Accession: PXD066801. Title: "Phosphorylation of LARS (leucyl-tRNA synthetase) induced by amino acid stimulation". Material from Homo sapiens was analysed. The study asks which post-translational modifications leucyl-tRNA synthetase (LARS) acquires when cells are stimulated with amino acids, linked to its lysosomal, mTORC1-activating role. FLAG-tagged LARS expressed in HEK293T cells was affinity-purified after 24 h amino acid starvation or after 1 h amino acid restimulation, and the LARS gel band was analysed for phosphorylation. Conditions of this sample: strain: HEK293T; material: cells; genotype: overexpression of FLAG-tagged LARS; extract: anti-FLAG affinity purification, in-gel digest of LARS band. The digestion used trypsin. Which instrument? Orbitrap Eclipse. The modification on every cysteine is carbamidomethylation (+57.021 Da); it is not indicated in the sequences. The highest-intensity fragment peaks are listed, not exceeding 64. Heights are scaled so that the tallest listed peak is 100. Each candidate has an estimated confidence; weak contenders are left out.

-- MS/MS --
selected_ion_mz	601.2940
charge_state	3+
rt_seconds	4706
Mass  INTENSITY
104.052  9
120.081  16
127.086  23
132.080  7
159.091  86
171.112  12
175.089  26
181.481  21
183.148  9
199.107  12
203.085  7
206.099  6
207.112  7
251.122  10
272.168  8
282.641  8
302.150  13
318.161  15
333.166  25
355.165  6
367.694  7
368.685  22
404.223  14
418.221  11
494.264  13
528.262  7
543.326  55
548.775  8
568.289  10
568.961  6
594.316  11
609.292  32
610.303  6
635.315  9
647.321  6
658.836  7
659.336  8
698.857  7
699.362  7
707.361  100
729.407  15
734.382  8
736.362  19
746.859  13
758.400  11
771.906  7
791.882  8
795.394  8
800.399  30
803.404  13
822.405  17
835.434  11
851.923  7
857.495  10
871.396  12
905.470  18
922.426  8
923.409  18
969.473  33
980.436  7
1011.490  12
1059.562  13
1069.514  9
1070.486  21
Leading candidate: AMWPEQSDKWPTAVR
Confidence: 0.99
Elemental formula: C81H120N22O23S; Theoretical neutral mass: 1800.8617 Da; Precursor mass error: -0.9 ppm; Intensity explained: 40%; Backbone bonds with an ion: 8 of 14; Protein: Leucine--tRNA ligase, cytoplasmic (LARS1, Q9P2J5); Protein positions: 691-705; Precursor neutral mass: 1800.860 Da; Cleavage: one end was not made by the enzyme
Marked peaks: 104.05 immonium M, 159.09 immonium W, 175.09 a2, 203.09 b2, 272.17 y5++, 355.17 int PEQ, 543.33 y5, 594.32 y10++, 658.84 y11++, 659.34 y11++ 13C, 707.36 y12++, 729.41 y6, 791.88 y13-NH3++, 800.40 y13++, 857.50 y7, 1059.56 y9